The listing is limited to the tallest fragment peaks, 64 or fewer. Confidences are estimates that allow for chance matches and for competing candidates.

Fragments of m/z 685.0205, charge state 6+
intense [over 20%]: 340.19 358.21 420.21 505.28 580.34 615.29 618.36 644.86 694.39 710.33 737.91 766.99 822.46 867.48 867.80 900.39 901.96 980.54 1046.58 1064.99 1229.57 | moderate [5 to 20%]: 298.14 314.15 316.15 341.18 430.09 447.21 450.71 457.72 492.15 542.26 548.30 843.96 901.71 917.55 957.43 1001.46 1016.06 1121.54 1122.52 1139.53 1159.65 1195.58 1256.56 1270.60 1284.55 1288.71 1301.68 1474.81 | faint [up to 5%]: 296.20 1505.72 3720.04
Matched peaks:
y13^2+ 737.91
y11^2+ 644.86
y23^3+ 867.48
int. LPE 340.19
y12^2+ 694.39
y10^2+ 580.34
b19-NH3^2+ 1064.99
y9 1046.58
y4 420.21
y17^2+ 980.54
y8 917.55
y18^2+ 1016.06
y11 1288.71
y5 548.30
int. DSL 316.15
int. PELMA 542.26
int. DSL-H2O 298.14
y13 1474.81
b13 1505.72
Peptide: YLPELMAEKDSLDPSFTHAMQLLSVEIEKIQKGESK (confidence 90%)
Modified residues: none; Theoretical neutral mass: 4104.0799 Da; Share of listed intensity explained: 40%; Bonds covered: 11 of 35; From protein: KH domain-containing, RNA-binding, signal transduction-associated protein 1 (Khdrbs1, Q60749); Protein positions: 103-138; Species: Mus musculus; Precursor neutral mass: 4104.079 Da

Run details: Taxonomy: Mus musculus. Conditions of this sample: material: nuclear extract; extract: GFP-trap immunoprecipitate. Digestion: trypsin. Fragmentation by HCD; spectra measured on Q Exactive HF-X.